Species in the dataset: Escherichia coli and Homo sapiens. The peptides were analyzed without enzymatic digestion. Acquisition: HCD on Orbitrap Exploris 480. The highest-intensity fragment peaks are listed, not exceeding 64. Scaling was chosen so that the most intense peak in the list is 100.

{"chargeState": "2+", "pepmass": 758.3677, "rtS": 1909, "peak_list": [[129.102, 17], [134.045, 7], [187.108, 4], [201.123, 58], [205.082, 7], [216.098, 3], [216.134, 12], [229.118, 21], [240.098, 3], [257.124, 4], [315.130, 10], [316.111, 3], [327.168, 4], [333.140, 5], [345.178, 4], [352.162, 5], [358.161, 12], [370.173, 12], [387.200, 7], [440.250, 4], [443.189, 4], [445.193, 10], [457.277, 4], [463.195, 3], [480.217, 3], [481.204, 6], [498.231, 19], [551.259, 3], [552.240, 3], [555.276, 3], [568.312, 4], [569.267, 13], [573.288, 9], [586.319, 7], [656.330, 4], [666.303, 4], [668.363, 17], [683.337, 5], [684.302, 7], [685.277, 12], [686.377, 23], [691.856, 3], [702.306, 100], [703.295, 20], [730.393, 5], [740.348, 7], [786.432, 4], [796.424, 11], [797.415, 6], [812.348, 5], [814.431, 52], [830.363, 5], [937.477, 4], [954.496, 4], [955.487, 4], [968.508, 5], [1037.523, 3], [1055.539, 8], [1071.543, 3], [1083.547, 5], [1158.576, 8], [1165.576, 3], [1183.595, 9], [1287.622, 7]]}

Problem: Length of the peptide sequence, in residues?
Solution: Peptide length = 14 residues.

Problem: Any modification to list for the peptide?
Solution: None to report.

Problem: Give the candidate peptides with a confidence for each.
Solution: DIESKIQPGSQQAD
Conf.: secure, 99%

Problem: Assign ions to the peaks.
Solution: 702.306 (y7) | 201.123 (a2) | 814.431 (b7) | 686.377 (b6) | 229.118 (b2) | 498.231 (int PGSQQ) | 668.363 (b6-H2O) | 569.267 (int PGSQQA) | 685.277 (y7-NH3) | 216.134 (int SK) | 370.173 (int QPGS) | 358.161 (b3) | 796.424 (b7-H2O) | 315.130 (y3-H2O) | 445.193 (b4) | 573.288 (b5) | 1183.595 (b11) | 1055.539 (b10) | 1158.576 (y11) | 205.082 (y2) | 134.045 (y1) | 1287.622 (y12) | 333.140 (y3) | 812.348 (y8-H2O) | 968.508 (b9) | 683.337 (b13-NH3(2+)) | 830.363 (y8) | 786.432 (a7) | 327.168 (int ESK-H2O) | 443.189 (y4-H2O) | 656.330 (b12(2+)) | 457.277 (int SKIQ) | 345.178 (int ESK) | 257.124 (int QQ) | 1037.523 (b10-H2O) | 216.098 (int SQ) | 1165.576 (b11-H2O) | 1071.543 (y10) | 555.276 (b5-H2O) | 316.111 (y3-NH3) | 691.856 (b13(2+))

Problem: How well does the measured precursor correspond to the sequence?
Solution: Expected m/z 758.3679; deviation -0.3 ppm.

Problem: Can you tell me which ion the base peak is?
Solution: The peak at m/z 702.306 is the ion y7, which here means the last 7 residues (PGSQQAD), charge 1+.